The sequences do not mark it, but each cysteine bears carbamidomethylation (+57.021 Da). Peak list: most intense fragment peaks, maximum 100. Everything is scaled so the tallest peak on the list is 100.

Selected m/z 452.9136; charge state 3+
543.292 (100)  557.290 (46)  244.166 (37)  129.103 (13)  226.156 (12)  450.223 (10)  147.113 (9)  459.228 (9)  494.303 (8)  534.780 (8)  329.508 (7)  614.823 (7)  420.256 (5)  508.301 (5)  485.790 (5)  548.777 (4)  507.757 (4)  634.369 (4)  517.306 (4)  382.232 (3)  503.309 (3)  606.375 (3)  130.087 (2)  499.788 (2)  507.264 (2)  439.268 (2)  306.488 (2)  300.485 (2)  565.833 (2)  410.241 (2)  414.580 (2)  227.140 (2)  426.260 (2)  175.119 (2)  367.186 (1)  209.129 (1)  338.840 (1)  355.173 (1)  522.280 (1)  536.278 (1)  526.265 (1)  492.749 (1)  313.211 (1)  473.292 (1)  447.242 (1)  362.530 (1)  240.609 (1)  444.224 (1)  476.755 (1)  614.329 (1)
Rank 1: RRS(ph)PRPSPVPK
Probability: 95%
Other possibilities: none
Mods: phosphorylation on S3 | Formula: C55H98N21O17P | Backbone bonds with an ion: 7 of 10 | Measured neutral mass: 1355.719 Da
Annotation: [(129.103, "y(1)-H2O"), (130.087, "y(1)-NH3"), (147.113, "y(1)"), (226.156, "y(2)-H2O"), (227.140, "y(2)-NH3"), (240.609, "b(3)^2"), (244.166, "y(2)"), (313.211, "b(2)"), (367.186, "b(5)^2"), (382.232, "b(3)-H3PO4"), (410.241, "b(7)-H3PO4^2"), (420.256, "p-H3PO4^3"), (439.268, "y(8)^2"), (447.242, "p-NH3^3"), (450.223, "b(7)-H2O^2"), (459.228, "b(7)^2"), (507.757, "b(8)^2"), (508.301, "b(9)-H3PO4^2"), (548.777, "b(9)-NH3^2"), (557.290, "b(9)^2"), (634.369, "PRPSPV internal")]

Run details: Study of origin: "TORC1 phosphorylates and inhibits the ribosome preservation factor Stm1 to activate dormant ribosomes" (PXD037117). Species in the dataset: Saccharomyces cerevisiae and Homo sapiens. Sample conditions: extract: phosphopeptides (Fe(III)-IMAC enrichment). The instrument in this experiment was Orbitrap Fusion Lumos.